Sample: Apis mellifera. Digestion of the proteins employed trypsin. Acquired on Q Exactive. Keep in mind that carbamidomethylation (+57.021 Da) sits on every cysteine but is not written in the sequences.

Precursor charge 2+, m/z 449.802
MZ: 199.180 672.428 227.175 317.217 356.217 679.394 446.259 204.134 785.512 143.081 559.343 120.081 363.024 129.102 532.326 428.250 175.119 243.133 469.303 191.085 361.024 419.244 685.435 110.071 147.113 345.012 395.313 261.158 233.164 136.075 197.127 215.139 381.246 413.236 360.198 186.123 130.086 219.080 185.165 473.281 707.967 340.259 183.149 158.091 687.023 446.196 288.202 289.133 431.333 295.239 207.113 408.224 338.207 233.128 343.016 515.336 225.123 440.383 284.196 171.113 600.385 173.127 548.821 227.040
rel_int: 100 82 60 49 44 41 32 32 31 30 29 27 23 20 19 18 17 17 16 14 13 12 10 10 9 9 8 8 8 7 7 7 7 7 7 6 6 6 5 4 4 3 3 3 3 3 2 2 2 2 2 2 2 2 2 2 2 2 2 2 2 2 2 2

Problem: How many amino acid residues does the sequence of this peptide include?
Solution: Residue count: 8.

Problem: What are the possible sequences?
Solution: ILLIELGK
ID confidence: very high, 99%
Alternatives: nothing close

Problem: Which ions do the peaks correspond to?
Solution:
| m/z | ion |
|---|---|
| 129.102 | y1-H2O |
| 130.086 | y1-NH3 |
| 147.113 | y1 |
| 171.113 | internal-LG |
| 186.123 | y2-H2O |
| 199.180 | a2 |
| 204.134 | y2 |
| 215.139 | internal-IE-CO |
| 225.123 | internal-IE-H2O |
| 227.175 | b2 |
| 243.133 | internal-IE |
| 317.217 | y3 |
| 338.207 | internal-LIE-H2O |
| 340.259 | b3 |
| 356.217 | internal-LIE |
| 413.236 | internal-IELG |
| 428.250 | y4-H2O |
| 446.259 | y4 |
| 469.303 | internal-LLIE |
| 559.343 | y5 |
| 672.428 | y6 |
| 785.512 | y7 |

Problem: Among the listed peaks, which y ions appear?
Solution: y1, y2, y3, y4, y5, y6 and y7.

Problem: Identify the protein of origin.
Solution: Alpha-tocopherol transfer protein isoform X1 (408361, A0A7M7GTT6), residues 174 to 181.

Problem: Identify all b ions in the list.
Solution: b2 and b3.

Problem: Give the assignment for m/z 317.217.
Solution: The annotation at m/z 317.217 is y3, which stands for the last 3 residues (LGK), charge 1+.